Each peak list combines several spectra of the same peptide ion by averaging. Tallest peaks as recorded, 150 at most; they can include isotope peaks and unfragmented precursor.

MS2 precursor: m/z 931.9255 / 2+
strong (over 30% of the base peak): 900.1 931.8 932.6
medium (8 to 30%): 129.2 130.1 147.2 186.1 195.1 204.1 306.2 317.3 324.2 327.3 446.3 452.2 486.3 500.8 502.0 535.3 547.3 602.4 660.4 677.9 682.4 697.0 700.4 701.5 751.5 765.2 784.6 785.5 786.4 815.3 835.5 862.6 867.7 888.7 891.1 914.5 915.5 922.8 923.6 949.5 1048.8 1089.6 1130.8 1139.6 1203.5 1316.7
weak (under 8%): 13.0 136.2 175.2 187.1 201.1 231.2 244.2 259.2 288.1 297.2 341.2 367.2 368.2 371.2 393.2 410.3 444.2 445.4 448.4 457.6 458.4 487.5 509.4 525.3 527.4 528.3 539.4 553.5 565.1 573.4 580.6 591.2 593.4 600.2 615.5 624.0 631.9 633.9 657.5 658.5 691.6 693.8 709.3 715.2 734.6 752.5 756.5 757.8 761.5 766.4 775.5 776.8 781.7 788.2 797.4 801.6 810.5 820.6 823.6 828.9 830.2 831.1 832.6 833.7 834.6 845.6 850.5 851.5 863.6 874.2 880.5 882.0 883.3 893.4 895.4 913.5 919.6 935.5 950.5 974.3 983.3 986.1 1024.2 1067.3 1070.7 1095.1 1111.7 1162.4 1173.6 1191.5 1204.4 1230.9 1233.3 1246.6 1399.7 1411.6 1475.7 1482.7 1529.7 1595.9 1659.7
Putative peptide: HGEQTM[Oxidation]DVSSDLTELGK
Confidence in the match: 99%
Calculated mass: 1861.8364 Da
Matched intensity: 28%
Order not fixed by the main ion series: H1-G2, T5-M6
Matched peaks: y1 +K 147.2; y2 +G 204.1; y3 +L 317.3; y4 +E 446.3; y5 +T 547.3; y6 +L 660.4; y7 +D 775.5; y8 +S 862.6; y9 +S 949.5; y13 1411.6; b2 +HG 195.1; b3 +E 324.2; b4 +Q 452.2; b6 +TM[Oxidation] 700.4; b7 +D 815.3; b8 +V 914.5; b11 +SSD 1203.5; b11++ 602.4; b12 +L 1316.7; b15 +TEL 1659.7; y1-H2O 129.2; y2-H2O 186.1; b3-H2O 306.2; b5-H2O 535.3; b6-H2O 682.4; b7-H2O 797.4; b9-H2O 983.3; b13-H2O 1399.7; b14-NH3 1529.7; a5 525.3; p-H2O++ 922.8; b8 isotope 915.5; y9 isotope 950.5; b11 isotope 1204.4

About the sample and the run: The biological source of the sample is Zea mays. Fragmentation: HCD. MS2 resolution: low (0.5 m/z tolerance).